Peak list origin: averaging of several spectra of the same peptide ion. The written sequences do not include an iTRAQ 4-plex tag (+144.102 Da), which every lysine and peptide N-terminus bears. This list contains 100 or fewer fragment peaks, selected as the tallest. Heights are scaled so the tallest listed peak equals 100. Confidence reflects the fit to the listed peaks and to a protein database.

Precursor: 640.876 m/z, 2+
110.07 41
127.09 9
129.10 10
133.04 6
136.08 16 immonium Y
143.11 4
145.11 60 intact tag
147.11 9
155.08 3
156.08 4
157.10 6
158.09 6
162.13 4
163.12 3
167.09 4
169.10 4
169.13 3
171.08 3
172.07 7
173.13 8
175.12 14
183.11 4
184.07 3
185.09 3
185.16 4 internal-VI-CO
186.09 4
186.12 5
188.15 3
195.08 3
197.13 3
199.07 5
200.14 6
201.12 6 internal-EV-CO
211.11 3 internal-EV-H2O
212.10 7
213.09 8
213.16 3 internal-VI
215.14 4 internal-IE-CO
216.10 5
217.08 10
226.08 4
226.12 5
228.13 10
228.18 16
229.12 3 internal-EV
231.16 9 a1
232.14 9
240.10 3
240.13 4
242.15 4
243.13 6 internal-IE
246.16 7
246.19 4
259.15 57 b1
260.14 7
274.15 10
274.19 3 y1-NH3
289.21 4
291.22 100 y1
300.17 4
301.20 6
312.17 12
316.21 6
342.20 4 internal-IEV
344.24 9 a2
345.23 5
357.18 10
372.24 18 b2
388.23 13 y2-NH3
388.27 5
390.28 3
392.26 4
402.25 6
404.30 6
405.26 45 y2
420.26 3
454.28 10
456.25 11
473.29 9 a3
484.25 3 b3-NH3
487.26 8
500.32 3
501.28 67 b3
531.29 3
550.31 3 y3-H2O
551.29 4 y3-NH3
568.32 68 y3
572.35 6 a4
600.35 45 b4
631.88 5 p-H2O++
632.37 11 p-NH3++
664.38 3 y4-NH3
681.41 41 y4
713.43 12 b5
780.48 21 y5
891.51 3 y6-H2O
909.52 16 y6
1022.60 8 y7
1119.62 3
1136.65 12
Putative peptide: NIEVIYNK (confidence 99%)
PTMs: only the fixed ones
Elemental formula: C53[13C]6H97N13[15N]2O16
Explained intensity: 62%

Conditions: Sample: Plasmodium falciparum. The spectra were recorded with HCD fragmentation.